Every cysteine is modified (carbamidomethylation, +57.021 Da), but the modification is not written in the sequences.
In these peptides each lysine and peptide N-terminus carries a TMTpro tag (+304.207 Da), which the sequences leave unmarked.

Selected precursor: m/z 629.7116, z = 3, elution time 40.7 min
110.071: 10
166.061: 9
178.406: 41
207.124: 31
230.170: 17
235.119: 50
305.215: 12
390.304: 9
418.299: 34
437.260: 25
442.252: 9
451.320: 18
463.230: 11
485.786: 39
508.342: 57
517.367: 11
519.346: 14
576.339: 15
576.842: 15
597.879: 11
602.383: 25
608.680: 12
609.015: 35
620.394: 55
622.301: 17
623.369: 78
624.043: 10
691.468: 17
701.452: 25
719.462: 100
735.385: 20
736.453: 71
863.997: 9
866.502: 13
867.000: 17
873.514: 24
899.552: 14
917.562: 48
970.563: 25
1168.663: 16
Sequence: ITTVPTPHLDGK
Assignment confidence: very strong
Modified residues: only the fixed ones | Elemental formula: C73[13C]14H145N17[15N]4O24 | Monoisotopic mass: 1886.1122 Da | Bonds covered: 10 of 11 | Organism: Homo sapiens | Precursor neutral mass: 1886.113 Da
Annotation: imm(H) at 110.071 | internal-PH-CO at 207.124 | internal-PH at 235.119 | cleaved tag at 305.215 | a(1) at 390.304 | b(1) at 418.299 | y(5)(2+) at 437.260 | y(1) at 451.320 | internal-PHLD at 463.230 | y(6)(2+) at 485.786 | y(2) at 508.342 | b(2) at 519.346 | b(8)(2+) at 576.339 | b(8)(2+) iso1 at 576.842 | b(3)-H2O at 602.383 | b(3) at 620.394 | y(3) at 623.369 | prec-NH3(3+) at 624.043 | a(4) at 691.468 | b(4)-H2O at 701.452 | b(4) at 719.462 | y(4) at 736.453 | y(5) at 873.514 | b(6)-H2O at 899.552 | b(6) at 917.562 | y(6) at 970.563 | y(8) at 1168.663

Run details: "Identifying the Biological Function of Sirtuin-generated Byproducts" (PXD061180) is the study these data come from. Material from Homo sapiens was analysed. Recorded for this sample: strain: HCT116; material: cell lysate; extract: soluble fraction after 48-58 °C heat gradient; multiplexed treatments: water control, O-acetyl-ADP-ribose, ADP-ribose, nicotinamide, NAD, AMP (1 mM each). Digestion: trypsin. Fragmentation by HCD; spectra measured on Orbitrap Fusion Lumos.